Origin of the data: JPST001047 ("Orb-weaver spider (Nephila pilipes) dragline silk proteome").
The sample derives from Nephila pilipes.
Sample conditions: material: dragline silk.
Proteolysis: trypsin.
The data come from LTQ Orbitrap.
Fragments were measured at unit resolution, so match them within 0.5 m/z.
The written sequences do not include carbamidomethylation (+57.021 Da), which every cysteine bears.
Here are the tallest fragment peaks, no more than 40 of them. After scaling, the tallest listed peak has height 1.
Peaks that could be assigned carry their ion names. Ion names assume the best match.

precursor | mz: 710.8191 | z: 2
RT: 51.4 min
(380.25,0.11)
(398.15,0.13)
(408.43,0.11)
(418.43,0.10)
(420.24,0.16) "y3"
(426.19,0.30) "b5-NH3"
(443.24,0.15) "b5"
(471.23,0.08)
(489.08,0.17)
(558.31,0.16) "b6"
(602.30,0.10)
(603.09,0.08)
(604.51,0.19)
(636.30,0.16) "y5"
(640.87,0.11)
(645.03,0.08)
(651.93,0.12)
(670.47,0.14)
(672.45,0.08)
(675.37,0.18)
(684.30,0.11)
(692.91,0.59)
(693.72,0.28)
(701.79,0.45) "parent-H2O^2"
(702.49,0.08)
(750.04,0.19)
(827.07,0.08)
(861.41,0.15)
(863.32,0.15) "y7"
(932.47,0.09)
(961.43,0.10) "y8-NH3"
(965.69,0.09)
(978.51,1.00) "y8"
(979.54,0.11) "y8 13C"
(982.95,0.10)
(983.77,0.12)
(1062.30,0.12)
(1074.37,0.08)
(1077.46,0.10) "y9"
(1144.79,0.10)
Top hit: NGN(deam)GVN(deam)LNSEWSK
Match confidence: 65%
Close rivals: N(deam)GNGVN(deam)LNSEWSK (confidence 30%)
Protein match: Uncharacterized protein (NPIL_72661, A0A8X6MMH5)
Taxon: Nephila pilipes
Measured neutral mass: 1419.624 Da